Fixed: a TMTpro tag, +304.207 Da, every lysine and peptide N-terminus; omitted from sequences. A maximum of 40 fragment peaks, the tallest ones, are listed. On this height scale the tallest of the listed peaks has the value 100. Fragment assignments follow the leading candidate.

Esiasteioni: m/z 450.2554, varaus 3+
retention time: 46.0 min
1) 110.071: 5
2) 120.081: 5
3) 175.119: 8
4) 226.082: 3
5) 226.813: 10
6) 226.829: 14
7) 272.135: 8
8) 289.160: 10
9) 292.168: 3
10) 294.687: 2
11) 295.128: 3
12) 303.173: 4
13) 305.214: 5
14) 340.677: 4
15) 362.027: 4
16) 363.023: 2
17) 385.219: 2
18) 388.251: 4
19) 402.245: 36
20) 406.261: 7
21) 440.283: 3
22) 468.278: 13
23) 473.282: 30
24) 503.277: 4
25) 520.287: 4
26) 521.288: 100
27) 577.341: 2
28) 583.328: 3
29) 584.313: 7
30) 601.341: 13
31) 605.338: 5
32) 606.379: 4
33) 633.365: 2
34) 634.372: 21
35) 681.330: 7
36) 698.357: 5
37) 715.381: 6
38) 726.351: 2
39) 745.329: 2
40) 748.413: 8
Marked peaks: 175.12 (y1 +R) | 289.16 (y2 +N) | 402.25 (y3 +L) | 473.28 (y4 +A) | 601.34 (y5 +Q) | 715.38 (y6 +N) | 406.26 (b1 +T) | 521.29 (b2 +D) | 634.37 (b3 +I) | 748.41 (b4 +N) | 272.14 (y2-NH3) | 385.22 (y3-NH3) | 584.31 (y5-NH3) | 698.36 (y6-NH3) | 503.28 (b2-H2O) | 606.38 (a3) | 305.21 (cleaved tag)
Best candidate: TDINQALNR
Probability correct: 0.99
PTMs: only the fixed ones; Error: +0.9 ppm; Share of listed intensity explained: 72%; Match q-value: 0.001

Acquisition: For digestion, trypsin was used. Instrument of acquisition: Orbitrap Fusion Lumos.